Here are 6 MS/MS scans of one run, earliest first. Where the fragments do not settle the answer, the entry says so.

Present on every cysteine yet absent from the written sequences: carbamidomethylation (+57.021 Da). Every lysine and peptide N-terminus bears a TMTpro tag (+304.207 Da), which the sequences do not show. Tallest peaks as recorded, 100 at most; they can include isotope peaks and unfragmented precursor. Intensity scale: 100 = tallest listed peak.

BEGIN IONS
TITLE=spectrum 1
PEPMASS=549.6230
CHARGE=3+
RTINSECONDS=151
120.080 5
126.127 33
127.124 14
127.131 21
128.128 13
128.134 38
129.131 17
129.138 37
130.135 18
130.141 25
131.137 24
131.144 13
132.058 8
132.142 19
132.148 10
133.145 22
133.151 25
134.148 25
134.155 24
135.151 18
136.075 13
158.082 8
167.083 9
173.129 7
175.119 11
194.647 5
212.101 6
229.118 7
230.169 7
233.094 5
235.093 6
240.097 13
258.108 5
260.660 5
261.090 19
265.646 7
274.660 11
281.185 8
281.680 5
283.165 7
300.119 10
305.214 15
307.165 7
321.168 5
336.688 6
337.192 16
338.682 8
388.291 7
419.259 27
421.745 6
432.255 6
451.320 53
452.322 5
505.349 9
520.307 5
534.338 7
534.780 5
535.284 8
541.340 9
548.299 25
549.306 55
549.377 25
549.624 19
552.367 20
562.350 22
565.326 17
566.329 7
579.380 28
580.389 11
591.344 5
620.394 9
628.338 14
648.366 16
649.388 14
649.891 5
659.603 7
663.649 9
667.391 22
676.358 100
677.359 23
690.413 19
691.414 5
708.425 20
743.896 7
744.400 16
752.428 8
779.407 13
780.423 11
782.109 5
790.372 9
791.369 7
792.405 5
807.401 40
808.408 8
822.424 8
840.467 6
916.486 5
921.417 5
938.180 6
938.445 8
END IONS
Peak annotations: 126.127 reporter ion, 127.124 reporter ion, 127.131 reporter ion, 128.128 reporter ion, 128.134 reporter ion, 129.131 reporter ion, 129.138 reporter ion, 130.135 reporter ion, 130.141 reporter ion, 131.137 reporter ion, 131.144 reporter ion, 132.142 reporter ion, 132.148 reporter ion, 133.145 reporter ion, 133.151 reporter ion, 134.148 reporter ion, 134.155 reporter ion, 135.151 reporter ion, 281.680 y(2)-NH3²⁺, 305.214 whole tag, 419.259 b(1), 451.320 y(1), 452.322 y(1) M+1, 520.307 a(2), 562.350 y(2)-NH3, 579.380 y(2), 648.366 a(3), 676.358 b(3), 677.359 b(3) M+1, 690.413 y(3)-H2O, 691.414 y(3)-H2O M+1, 708.425 y(3), 779.407 a(4), 790.372 b(4)-NH3, 791.369 b(4)-NH3 M+1, 807.401 b(4), 808.408 b(4) M+1, 822.424 y(4)-NH3, 921.417 b(5)-NH3, 938.445 b(5)
Leading candidate: NEQMMEQK picked at isotope +1 (0.99)
Theoretical neutral mass: 1644.8461 Da
Precursor neutral mass: 1645.847 Da (M+1 peak)

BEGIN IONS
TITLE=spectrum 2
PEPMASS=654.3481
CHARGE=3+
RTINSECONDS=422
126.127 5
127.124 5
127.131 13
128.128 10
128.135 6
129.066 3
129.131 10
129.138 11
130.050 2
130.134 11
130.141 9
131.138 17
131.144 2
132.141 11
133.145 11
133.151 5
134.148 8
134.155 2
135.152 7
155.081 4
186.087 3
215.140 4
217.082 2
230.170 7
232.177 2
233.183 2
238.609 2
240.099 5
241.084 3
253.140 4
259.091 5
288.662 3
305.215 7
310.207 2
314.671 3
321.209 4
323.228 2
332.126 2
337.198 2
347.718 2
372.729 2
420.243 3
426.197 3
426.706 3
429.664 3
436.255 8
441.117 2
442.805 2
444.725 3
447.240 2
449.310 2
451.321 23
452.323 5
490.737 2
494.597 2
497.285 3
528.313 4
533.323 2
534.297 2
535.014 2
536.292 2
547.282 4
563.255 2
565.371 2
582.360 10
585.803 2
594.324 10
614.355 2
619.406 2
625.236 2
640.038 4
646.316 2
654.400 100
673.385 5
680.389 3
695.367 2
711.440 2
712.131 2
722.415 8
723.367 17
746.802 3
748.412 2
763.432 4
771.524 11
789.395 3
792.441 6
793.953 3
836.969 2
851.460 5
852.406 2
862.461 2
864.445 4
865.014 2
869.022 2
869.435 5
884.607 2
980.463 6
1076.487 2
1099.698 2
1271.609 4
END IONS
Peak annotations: 126.127 reporter ion, 127.124 reporter ion, 127.131 reporter ion, 128.128 reporter ion, 128.135 reporter ion, 129.131 reporter ion, 129.138 reporter ion, 130.134 reporter ion, 130.141 reporter ion, 131.138 reporter ion, 131.144 reporter ion, 132.141 reporter ion, 133.145 reporter ion, 133.151 reporter ion, 134.148 reporter ion, 134.155 reporter ion, 135.152 reporter ion, 305.215 whole tag, 436.255 b(1), 451.321 y(1), 452.323 y(1) M+1, 582.360 y(2), 594.324 b(3), 695.367 a(4), 723.367 b(4), 852.406 b(5), 980.463 b(6)
Leading candidate: MSAEEQLERMK picked at isotope +1 (0.60); alternatively MSAEEQ(deam)LERMK (0.30)
Precursor neutral mass: 1960.022 Da (M+1 peak)

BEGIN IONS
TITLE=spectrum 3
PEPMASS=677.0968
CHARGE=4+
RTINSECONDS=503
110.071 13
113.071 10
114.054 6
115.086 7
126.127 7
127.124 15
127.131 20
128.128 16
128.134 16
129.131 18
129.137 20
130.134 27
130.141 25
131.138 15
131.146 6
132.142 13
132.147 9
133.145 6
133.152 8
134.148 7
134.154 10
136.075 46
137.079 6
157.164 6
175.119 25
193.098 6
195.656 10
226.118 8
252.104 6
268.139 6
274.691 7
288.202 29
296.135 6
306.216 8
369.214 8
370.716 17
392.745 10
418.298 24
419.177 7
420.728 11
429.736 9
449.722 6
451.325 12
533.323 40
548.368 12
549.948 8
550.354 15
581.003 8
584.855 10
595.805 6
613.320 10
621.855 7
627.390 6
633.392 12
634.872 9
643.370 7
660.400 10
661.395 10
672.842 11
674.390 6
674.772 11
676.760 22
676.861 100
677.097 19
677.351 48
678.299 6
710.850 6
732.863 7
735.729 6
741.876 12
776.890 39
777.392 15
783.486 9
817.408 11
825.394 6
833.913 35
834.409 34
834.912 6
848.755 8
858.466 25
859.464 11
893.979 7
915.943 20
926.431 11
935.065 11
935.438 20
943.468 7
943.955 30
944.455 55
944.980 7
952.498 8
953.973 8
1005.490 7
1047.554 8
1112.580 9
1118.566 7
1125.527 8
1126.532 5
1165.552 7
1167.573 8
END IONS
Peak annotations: 126.127 reporter ion, 127.124 reporter ion, 127.131 reporter ion, 128.128 reporter ion, 128.134 reporter ion, 129.131 reporter ion, 129.137 reporter ion, 130.134 reporter ion, 130.141 reporter ion, 131.138 reporter ion, 131.146 reporter ion, 132.142 reporter ion, 132.147 reporter ion, 133.145 reporter ion, 133.152 reporter ion, 134.148 reporter ion, 134.154 reporter ion, 136.075 imm Y, 137.079 imm Y M+1, 175.119 y(1), 288.202 y(2), 418.298 b(1), 533.323 b(2), 627.390 y(5), 633.392 a(3), 643.370 b(3)-H2O, 661.395 b(3), 732.863 y(11)-NH3²⁺, 776.890 y(12)²⁺, 777.392 y(12)²⁺ M+1, 783.486 y(6), 825.394 y(13)-H2O²⁺, 915.943 y(14)²⁺, 935.438 y(15)-H2O²⁺, 944.455 y(15)²⁺
Leading candidate: LDQRGYN(deam)AQEYYDRIPELR picked at isotope +1 (0.55); alternatively LDQ(deam)RGYNAQEYYDRIPELR picked at isotope +1 (0.30); alternatively none of these (0.15)
Precursor neutral mass: 2704.358 Da (M+1 peak)

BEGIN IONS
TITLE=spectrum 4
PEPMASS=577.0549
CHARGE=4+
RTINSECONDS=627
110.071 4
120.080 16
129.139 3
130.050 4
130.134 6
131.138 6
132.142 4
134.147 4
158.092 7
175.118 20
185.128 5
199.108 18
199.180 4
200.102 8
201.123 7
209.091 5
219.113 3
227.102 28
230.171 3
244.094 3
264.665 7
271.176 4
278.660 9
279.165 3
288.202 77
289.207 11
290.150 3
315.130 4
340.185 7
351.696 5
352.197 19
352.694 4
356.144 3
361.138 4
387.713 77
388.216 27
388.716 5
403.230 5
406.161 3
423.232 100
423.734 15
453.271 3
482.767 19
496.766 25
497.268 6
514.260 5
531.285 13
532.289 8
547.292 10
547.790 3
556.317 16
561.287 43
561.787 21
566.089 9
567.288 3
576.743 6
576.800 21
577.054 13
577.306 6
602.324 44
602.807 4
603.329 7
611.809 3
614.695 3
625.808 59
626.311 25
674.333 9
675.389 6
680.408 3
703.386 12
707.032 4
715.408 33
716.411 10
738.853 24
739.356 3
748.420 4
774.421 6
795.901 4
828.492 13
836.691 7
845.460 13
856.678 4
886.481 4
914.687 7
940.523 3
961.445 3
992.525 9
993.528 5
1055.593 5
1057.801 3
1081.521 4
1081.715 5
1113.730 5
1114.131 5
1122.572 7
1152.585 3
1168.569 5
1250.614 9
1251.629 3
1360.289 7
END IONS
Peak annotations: 110.071 imm H, 120.080 imm F, 129.139 reporter ion, 130.134 reporter ion, 131.138 reporter ion, 132.142 reporter ion, 134.147 reporter ion, 158.092 y(1)-NH3, 175.118 y(1), 185.128 LA internal, 199.108 EP-CO internal, 200.102 AQ internal, 209.091 EP-H2O internal, 219.113 FA internal, 227.102 EP internal, 244.094 QD internal, 271.176 y(2)-NH3, 278.660 b(3)²⁺, 279.165 b(3)²⁺ M+1, 288.202 y(2), 289.207 y(2) M+1, 290.150 FAA internal, 315.130 AQD internal, 340.185 PEL internal, 352.197 b(4)²⁺, 356.144 EEP internal, 387.713 b(5)²⁺, 388.216 b(5)²⁺ M+1, 388.716 b(5)²⁺ M+2, 403.230 y(3), 406.161 FEE internal, 423.232 b(6)²⁺, 423.734 b(6)²⁺ M+1, 453.271 PELL internal, 496.766 b(7)²⁺, 497.268 b(7)²⁺ M+1, 514.260 y(4)-NH3, 531.285 y(4), 532.289 y(4) M+1, 556.317 b(3), 561.287 b(8)²⁺, 561.787 b(8)²⁺ M+1, 576.800 parent⁴⁺, 577.054 parent⁴⁺ M+1, 577.306 parent⁴⁺ M+2, 602.324 y(5), 603.329 y(5) M+1, 625.808 b(9)²⁺, 626.311 b(9)²⁺ M+1, 674.333 b(10)²⁺, 675.389 a(4), 703.386 b(4), 715.408 y(6), 716.411 y(6) M+1, 738.853 b(11)²⁺, 739.356 b(11)²⁺ M+1, 774.421 b(5), 828.492 y(7), 845.460 b(6), 992.525 b(7), 993.528 b(7) M+1, 1250.614 b(9)
Leading candidate: GGHFAAFEEPELLAQDIR picked at isotope +1 (0.99)
Theoretical neutral mass: 2303.1871 Da
Precursor neutral mass: 2304.190 Da (M+1 peak)

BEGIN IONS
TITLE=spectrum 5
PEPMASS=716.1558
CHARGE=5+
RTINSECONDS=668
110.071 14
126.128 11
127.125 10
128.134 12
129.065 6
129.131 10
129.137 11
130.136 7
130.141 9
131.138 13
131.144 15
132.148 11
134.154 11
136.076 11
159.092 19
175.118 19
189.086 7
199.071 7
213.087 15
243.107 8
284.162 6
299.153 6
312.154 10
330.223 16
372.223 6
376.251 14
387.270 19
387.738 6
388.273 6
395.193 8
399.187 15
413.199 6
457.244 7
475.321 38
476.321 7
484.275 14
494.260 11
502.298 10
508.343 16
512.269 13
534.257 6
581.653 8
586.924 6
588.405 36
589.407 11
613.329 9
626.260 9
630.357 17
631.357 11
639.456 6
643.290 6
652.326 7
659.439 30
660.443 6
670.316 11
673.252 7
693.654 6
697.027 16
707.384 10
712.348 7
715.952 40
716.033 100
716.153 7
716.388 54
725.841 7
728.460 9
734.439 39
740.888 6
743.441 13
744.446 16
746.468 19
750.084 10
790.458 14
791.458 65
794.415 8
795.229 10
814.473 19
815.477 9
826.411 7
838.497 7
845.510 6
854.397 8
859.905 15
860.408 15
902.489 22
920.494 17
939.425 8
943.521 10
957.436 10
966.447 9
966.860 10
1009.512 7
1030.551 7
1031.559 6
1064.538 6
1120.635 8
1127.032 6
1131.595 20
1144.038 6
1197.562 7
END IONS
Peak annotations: 110.071 imm H, 126.128 reporter ion, 127.125 reporter ion, 128.134 reporter ion, 129.131 reporter ion, 129.137 reporter ion, 130.136 reporter ion, 130.141 reporter ion, 131.138 reporter ion, 131.144 reporter ion, 132.148 reporter ion, 134.154 reporter ion, 175.118 y(1), 243.107 GGQ internal, 372.223 y(6)²⁺, 376.251 b(1), 387.270 y(3), 388.273 y(3) M+1, 475.321 b(2), 476.321 b(2) M+1, 502.298 y(4), 588.405 b(3), 589.407 b(3) M+1, 613.329 y(5)-NH3, 630.357 y(5), 631.357 y(5) M+1, 659.439 b(4), 660.443 b(4) M+1, 712.348 parent-NH3⁵⁺, 728.460 b(5)-H2O, 743.441 y(6), 744.446 y(6) M+1, 746.468 b(5), 814.473 y(7), 815.477 y(7) M+1, 859.905 b(13)²⁺, 860.408 b(13)²⁺ M+1, 943.521 y(8), 957.436 b(15)-NH3²⁺, 1030.551 y(9), 1031.559 y(9) M+1, 1131.595 y(10)
Leading candidate: AVLASMDNENMHTPDIGGQGTTSEAIQDVIR picked at isotope +2 (0.95)
Theoretical neutral mass: 3573.7364 Da
Precursor neutral mass: 3575.743 Da (M+2 peak)

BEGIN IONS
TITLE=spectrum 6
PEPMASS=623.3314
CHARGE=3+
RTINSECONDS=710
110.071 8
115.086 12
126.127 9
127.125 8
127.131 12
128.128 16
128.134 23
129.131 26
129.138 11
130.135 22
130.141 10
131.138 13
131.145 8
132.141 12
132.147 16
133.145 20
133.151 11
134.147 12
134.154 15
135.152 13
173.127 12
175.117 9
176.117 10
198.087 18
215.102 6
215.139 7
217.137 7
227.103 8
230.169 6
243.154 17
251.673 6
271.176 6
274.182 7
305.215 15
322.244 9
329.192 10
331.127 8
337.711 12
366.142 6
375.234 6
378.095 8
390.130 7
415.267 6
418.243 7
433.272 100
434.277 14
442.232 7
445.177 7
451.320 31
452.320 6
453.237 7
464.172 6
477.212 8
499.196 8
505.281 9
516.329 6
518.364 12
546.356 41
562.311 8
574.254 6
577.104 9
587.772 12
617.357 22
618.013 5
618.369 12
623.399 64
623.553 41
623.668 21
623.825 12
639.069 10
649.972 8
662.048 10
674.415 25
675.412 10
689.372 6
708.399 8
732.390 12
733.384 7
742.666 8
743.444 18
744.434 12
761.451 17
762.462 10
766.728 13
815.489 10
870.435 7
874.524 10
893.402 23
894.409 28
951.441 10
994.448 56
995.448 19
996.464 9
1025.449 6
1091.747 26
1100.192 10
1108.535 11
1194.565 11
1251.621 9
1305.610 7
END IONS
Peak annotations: none
Leading candidate: not identified
Precursor neutral mass: 1866.972 Da

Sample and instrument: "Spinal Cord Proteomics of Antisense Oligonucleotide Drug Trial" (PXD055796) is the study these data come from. The sample was prepared from Homo sapiens. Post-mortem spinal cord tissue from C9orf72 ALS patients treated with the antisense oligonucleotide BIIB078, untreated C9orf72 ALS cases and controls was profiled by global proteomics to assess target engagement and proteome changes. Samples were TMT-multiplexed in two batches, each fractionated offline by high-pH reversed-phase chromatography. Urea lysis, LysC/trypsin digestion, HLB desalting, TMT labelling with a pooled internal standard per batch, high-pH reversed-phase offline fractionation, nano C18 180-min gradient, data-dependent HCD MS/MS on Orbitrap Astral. Sample conditions: run type: fraction series; material: spinal cord tissue; extract: high-pH reversed-phase peptide fraction; fraction: 60. Cleaved with trypsin. Instrument: Orbitrap Astral (fragmentation by HCD).